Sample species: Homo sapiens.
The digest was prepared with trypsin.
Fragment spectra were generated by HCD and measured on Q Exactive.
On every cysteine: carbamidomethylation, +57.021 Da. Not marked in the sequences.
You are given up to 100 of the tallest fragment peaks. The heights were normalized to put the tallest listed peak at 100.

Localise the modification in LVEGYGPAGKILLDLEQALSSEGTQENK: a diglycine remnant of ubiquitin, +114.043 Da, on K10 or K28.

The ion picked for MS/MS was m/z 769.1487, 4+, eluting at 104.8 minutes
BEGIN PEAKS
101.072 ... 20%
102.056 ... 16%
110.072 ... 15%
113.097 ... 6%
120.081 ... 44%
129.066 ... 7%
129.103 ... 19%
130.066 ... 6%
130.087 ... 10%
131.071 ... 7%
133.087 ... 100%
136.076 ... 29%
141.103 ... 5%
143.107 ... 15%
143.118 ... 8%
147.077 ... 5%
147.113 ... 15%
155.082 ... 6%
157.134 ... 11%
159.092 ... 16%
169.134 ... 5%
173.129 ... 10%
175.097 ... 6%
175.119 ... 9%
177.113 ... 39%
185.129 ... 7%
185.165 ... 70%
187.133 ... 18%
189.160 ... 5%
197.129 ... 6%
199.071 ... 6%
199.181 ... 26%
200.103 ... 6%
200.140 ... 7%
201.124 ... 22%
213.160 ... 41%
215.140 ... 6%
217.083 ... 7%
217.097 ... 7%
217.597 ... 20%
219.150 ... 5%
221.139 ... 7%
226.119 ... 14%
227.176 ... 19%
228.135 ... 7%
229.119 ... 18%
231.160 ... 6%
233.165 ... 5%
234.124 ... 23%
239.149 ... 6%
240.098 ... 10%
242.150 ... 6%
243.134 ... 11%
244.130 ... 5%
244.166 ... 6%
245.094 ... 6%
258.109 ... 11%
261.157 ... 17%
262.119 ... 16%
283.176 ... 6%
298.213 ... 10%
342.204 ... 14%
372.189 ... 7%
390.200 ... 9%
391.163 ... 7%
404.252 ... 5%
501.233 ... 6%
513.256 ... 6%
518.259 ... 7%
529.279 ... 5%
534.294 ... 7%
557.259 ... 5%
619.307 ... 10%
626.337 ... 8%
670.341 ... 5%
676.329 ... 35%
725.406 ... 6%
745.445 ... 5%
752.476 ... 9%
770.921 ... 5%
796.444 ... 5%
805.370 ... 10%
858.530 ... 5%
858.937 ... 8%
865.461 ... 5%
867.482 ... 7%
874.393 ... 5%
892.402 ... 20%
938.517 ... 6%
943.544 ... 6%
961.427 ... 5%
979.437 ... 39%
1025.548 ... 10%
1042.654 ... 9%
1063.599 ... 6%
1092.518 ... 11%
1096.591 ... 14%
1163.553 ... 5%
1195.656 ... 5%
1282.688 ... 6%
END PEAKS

Localized to K10: LVEGYGPAGK(+114.04)ILLDLEQALSSEGTQENK. With the modification on K10 there is a fit to y6 at 676.329, y8 at 892.402 and y9 at 979.437; with it on K28 there is not.

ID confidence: very strong
Explained peaks: 147.113 y1, 261.157 y2, 390.200 y3, 518.259 y4, 676.329 y6, 805.370 y7, 892.402 y8, 979.437 y9, 1092.518 y10, 1163.553 y11, 213.160 b2, 342.204 b3, 619.307 b6, 770.921 b14²⁺, 129.103 y1-H2O, 130.087 y1-NH3, 244.130 y2-NH3, 372.189 y3-H2O, 501.233 y4-NH3, 874.393 y8-H2O, 961.427 y9-H2O, 185.165 a2, 226.119 internal GPA, 101.072 imm. Q, 102.056 imm. E, 136.076 imm. Y